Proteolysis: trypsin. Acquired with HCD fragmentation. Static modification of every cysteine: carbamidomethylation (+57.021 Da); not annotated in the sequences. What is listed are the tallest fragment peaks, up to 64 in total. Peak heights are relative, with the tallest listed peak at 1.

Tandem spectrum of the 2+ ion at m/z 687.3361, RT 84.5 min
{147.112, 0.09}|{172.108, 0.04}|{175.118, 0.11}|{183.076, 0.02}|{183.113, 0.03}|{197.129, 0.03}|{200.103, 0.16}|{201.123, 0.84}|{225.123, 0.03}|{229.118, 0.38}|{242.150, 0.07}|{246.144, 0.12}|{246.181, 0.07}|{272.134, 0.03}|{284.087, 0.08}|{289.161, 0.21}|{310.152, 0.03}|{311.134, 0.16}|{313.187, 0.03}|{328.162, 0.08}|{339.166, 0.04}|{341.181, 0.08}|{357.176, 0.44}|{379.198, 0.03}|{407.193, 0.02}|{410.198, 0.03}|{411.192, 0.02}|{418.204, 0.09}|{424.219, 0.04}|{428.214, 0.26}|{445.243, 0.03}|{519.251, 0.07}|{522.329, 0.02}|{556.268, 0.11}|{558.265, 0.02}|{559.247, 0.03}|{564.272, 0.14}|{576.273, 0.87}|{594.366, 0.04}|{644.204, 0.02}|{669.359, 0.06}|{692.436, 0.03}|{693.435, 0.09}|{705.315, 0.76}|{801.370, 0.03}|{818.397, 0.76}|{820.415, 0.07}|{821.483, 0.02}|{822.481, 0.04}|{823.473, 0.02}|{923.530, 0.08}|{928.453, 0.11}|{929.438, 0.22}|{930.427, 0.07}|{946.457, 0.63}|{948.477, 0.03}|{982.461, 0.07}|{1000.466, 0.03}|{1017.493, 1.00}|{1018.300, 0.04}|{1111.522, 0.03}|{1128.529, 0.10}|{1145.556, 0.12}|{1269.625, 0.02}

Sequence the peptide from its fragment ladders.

The neutral mass of the precursor (m/z 687.3361, 2+) is 1372.658 Da.

Here is the y series, read from the C-terminus and starting from water plus a proton (19.018):
y1 175.118: +156.100 = R
y2 289.161: +114.043 = N
y3 418.204: +129.043 = E
y4 519.251: +101.047 = T
y5 576.273: +57.022 = G
y6 705.315: +129.042 = E
y7 818.397: +113.082 = L/I
y8 946.457: +128.060 = Q
y9 1017.493: +71.036 = A
y10 1145.556: +128.063 = Q
Final y -> MH+: 228.11 = a gap that could be D + L/I, or E + V, or M + P

In the b series, reading runs from the N-terminus and begins at a proton (1.007):
b2 229.118: +228.111 = a gap that could be D + L/I, or E + V, or M + P
b3 357.176: +128.058 = Q
b4 428.214: +71.038 = A
b5 556.268: +128.054 = Q
b6 669.359: +113.091 = L/I

So far the sequence reads {228.111}QAQLEGTENR, with masses in place of the unread parts. Any L could be I.

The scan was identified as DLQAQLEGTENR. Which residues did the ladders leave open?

Gap 228.111 -> DL (228.111)
The whole peptide comes to 1372.658 Da, against 1372.658 measured.

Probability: 0.99
Ion assignments: 1017.493 y9 | 576.273 y5 | 201.123 a2 | 705.315 y6 | 818.397 y7 | 946.457 y8 | 357.176 b3 | 229.118 b2 | 428.214 b4 | 929.438 y8-17 | 289.161 y2 | 200.103 internal QA | 564.272 y10-18^2+ | 1145.556 y10 | 175.118 y1 | 928.453 y8-18 | 556.268 b5 | 1128.529 y10-17 | 418.204 y3 | 328.162 internal QAQ | 242.150 internal LQ | 519.251 y4 | 669.359 b6 | 339.166 b3-18 | 172.108 internal QA-28 | 272.134 y2-17 | 410.198 b4-18 | 801.370 y7-17 | 1000.466 y9-17 | 313.187 internal LQA | 559.247 y5-17 | 558.265 y5-18